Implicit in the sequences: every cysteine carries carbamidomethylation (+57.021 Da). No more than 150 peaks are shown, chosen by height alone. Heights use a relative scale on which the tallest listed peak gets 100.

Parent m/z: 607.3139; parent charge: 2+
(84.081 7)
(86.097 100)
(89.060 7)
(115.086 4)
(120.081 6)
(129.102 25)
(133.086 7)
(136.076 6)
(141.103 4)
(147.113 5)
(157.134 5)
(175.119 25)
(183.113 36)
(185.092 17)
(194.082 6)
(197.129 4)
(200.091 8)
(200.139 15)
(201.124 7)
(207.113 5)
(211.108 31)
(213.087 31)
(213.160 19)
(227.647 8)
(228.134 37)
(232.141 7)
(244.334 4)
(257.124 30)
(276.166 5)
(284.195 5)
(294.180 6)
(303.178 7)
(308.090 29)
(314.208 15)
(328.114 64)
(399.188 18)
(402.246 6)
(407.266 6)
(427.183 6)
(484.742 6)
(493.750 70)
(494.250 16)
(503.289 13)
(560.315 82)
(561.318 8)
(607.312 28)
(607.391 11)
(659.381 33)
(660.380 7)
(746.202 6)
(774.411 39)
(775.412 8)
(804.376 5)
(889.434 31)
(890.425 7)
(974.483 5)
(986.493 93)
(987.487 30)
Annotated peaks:
ion	m/z
immonium L/I	86.097
y(1)+	175.119
TV-H2O internal	183.113
PD-CO internal	185.092
a(2)+	200.139
TV internal	201.124
b(2)-NH3+	211.108
PD internal	213.087
b(2)+	228.134
y(2)+	232.141
y(3)+	303.178
PDD internal	328.114
y(4)+	402.246
PDDV internal	427.183
y(10)-H2O++	484.742
y(10)++	493.750
y(10)++ M+1	494.250
y(5)+	503.289
y(6)+	560.315
y(6)+ M+1	561.318
precursor++	607.312
y(7)+	659.381
y(7)+ M+1	660.380
y(8)+	774.411
y(8)+ M+1	775.412
y(9)+	889.434
y(10)+	986.493
Candidate sequences: {"LNPDDVGTVAGR": "99%"}
Modified residues: none
Formula: C50H84N16O19
Monoisotopic mass: 1212.6099 Da
Matched intensity: 73%
Source protein: histidine kinase (cheA4, Q1D8X0)
Precursor neutral mass: 1212.613 Da

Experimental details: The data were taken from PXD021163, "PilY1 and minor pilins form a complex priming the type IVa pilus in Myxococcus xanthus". Biological source: Myxococcus xanthus DK 1622. Sample details: strain: DK1622 derivative. The protease used was trypsin. These spectra were measured on Q Exactive.